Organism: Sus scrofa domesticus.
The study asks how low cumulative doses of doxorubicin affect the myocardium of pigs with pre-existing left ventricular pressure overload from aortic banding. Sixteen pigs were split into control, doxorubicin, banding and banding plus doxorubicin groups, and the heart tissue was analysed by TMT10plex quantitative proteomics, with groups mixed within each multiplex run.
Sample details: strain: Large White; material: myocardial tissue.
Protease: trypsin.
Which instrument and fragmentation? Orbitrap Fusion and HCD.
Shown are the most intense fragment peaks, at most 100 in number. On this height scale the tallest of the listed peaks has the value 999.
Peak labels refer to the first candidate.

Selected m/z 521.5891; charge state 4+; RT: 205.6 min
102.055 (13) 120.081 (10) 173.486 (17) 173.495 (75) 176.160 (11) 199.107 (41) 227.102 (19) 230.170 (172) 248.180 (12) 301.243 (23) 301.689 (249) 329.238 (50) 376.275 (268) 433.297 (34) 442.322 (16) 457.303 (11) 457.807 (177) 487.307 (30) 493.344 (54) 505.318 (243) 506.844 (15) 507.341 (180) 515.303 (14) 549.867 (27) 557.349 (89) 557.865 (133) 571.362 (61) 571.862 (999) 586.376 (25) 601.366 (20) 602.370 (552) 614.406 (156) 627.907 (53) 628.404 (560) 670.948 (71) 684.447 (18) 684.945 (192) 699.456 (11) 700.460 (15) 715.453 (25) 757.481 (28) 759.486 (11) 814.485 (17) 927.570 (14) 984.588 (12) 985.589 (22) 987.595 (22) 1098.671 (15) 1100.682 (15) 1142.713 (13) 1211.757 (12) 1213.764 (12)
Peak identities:
y1 +K[+229.1629] 376.28
y2 +E 505.32
y3 +P 602.37
y3(2+) 301.69
y4 +L 715.45
b1 +[+229.1629]-V 329.24
b2 +L 442.32
b3 +D 557.35
b4(2+) +K[+229.1629] 457.81
b5(2+) +V 507.34
b6 +E 1142.71
b6(2+) 571.86
b7(2+) +L 628.40
b8(2+) +L 684.95
y2-H2O 487.31
a1 301.24
PE-CO internal 199.11
PE internal 227.10
LDK[+229.1629] internal 586.38
K[+229.1629]VEL internal 699.46
imm(E) 102.06
cleaved tag 230.17
Candidate peptides:
* [+229.1629]-VLDK[+229.1629]VELLLPEK[+229.1629] [firm, 99%]
Mods: a TMT 6/10/11-plex tag on the N-terminus, a TMT 6/10/11-plex tag on K4 and a TMT 6/10/11-plex tag on K12
Elemental formula: C89[13C]12H174N17[15N]3O25
Calculated monoisotopic mass: 2082.3273 Da
Precursor mass error: +0.0 ppm
Bonds covered: 11 of 11
Protein: Mitochondrial pyruvate carrier (MPC2, A0A8D0Z006)
Observed mass: 2082.327 Da